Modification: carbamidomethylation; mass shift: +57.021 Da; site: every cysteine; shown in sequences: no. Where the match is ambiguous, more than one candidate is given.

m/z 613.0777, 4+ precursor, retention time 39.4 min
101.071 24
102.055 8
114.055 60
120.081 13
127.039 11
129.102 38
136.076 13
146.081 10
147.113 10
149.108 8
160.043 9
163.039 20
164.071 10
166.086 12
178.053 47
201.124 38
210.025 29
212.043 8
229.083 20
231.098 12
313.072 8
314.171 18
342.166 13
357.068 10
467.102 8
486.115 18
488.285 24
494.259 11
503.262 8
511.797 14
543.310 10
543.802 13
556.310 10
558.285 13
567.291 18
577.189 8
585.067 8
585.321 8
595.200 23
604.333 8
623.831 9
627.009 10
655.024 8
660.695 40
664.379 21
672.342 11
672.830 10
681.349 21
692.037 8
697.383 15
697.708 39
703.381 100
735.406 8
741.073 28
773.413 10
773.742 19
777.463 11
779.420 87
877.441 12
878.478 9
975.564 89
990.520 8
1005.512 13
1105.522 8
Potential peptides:
* [Acetyl]-ADIQTERAYQKQPTIFQNKK (90%)
Mods: acetylation on the N-terminus; Chemical formula: C108H173N31O34; Theoretical neutral mass: 2448.2761 Da; Error: +2.3 ppm; Share of listed intensity explained: 55%; Cleavages seen: 9 of 19; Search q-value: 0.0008; Source protein: Small ribosomal subunit protein uS17 (RPS11, P62280); Position in protein: 2-21; Organism: Homo sapiens; Observed mass: 2448.282 Da
Assignments: y17+++ = 703.381 | y8+ = 975.564 | y19+++ = 779.420 | b1+ = 114.055 | y16+++ = 660.695 | y1-H2O+ = 129.102 | y18+++ = 741.073 | imm(Q) = 101.071 | y8++ = 488.285 | y5+ = 664.379 | b2+ = 229.083 | a3+ = 314.171 | y9-NH3++ = 543.802 | b3+ = 342.166 | imm(Y) = 136.076 | imm(F) = 120.081 | b14+++ = 558.285 | internal TE = 231.098 | y6+ = 777.463 | y1+ = 147.113 | y9-H2O++ = 543.310 | y15+++ = 627.009 | imm(E) = 102.055 | internal IFQN = 503.262

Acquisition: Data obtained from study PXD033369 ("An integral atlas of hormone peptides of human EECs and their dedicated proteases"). Sample from Homo sapiens. Human ileum-derived organoids with doxycycline-inducible NEUROG3 were differentiated into enteroendocrine cells to study prohormone processing. CRISPR-Cas9 knockouts of hormone-processing proteases (PCSK1, PCSK2, PCSK1/PCSK2, CPE, CPB1 and others) were compared with parental and wild-type sibling clones by peptidomics of intracellular lysates and stimulated secretomes, in technical triplicates. Lysates: urea lysis, methanol/chloroform peptide extraction; supernatants acidified. Reduction/alkylation, Oasis HLB SPE. Nano-LC C18 (Poroshell 50 cm), 95 min gradient, Orbitrap Exploris 480 DDA, stepped HCD. Sample details: genotype: CPE knockout. A protease was not used on the sample before the peptides were measured. Instrument used: Orbitrap Exploris 480.